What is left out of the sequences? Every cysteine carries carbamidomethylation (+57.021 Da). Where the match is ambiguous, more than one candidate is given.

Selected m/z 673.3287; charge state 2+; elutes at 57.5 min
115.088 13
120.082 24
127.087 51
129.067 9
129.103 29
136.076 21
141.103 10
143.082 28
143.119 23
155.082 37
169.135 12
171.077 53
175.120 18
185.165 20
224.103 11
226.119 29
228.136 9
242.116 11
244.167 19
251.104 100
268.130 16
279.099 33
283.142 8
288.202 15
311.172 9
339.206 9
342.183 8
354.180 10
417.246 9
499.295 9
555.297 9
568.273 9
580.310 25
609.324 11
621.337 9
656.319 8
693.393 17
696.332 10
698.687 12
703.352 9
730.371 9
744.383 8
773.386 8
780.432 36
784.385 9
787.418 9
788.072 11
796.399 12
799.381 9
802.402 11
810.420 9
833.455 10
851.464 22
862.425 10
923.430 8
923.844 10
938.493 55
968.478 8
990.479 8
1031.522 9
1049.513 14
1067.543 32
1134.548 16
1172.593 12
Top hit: DYESASLYEIR, fairly high, 90%
Modified residues: none
Elemental formula: C59H88N14O22
Theoretical neutral mass: 1344.6198 Da
Precursor error: +17.1 ppm
Bonds covered: 9 of 10
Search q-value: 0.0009
Marked peaks: immonium Y = 136.076 | y1 = 175.120 | a2 = 251.104 | b2 = 279.099 | y2 = 288.202 | y3 = 417.246 | y4 = 580.310 | y5 = 693.393 | y6 = 780.432 | y7-H2O = 833.455 | y7 = 851.464 | y8 = 938.493 | y9-H2O = 1049.513 | y9 = 1067.543

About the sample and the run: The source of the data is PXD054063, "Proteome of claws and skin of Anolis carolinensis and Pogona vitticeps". Species in the dataset: Anolis carolinensis and Pogona vitticeps. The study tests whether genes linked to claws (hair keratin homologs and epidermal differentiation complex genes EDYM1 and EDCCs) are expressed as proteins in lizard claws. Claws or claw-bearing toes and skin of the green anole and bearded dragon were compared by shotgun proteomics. The sample: material: back skin. The digesting enzyme was trypsin. Spectra were recorded on Orbitrap Exploris 480 using HCD fragmentation.